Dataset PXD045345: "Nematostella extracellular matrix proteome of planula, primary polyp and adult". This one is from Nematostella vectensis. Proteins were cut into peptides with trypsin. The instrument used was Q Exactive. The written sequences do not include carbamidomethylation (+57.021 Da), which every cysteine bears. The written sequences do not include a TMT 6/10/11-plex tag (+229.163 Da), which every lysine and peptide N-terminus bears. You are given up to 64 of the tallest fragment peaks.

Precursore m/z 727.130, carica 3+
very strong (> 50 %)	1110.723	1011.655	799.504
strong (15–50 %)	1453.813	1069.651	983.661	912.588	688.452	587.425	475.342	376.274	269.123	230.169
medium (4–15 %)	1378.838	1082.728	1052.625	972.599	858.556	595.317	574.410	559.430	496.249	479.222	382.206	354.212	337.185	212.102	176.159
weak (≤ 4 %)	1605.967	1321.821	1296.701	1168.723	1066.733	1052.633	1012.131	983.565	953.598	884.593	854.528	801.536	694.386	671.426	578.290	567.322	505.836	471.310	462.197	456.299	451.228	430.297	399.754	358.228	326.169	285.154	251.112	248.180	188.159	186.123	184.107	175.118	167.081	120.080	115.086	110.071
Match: KPDLVVPNGLNVVK (confidence 99%)
Modified residues: only the fixed ones | Elemental formula: C92[13C]12H178N21[15N]3O25 | Monoisotopic mass: 2178.3709 Da | Share of listed intensity explained: 86% | Protein: Glycogen [starch] synthase (NEMVEDRAFT_v1g164483, A7RZD4) | Residues: 263-276 | Species: Nematostella vectensis
Peak labels:
376.274,y1
475.342,y2
574.410,y3
688.452,y4
801.536,y5
858.556,y6
972.599,y7
1069.651,y8
1168.723,y9
587.425,b1
799.504,b3
912.588,b4
1011.655,b5
1110.723,b6
1321.821,b8
1378.838,b9
1605.967,b11
671.426,y4-NH3
1052.633,y8-NH3
559.430,a1
884.593,a4
983.661,a5
1082.728,a6
184.107,internal PN-CO
212.102,internal PN
269.123,internal PNG
285.154,internal NGL
326.169,internal PDL
382.206,internal PNGL
496.249,internal PNGLN
595.317,internal PNGLNV
230.169,cleaved tag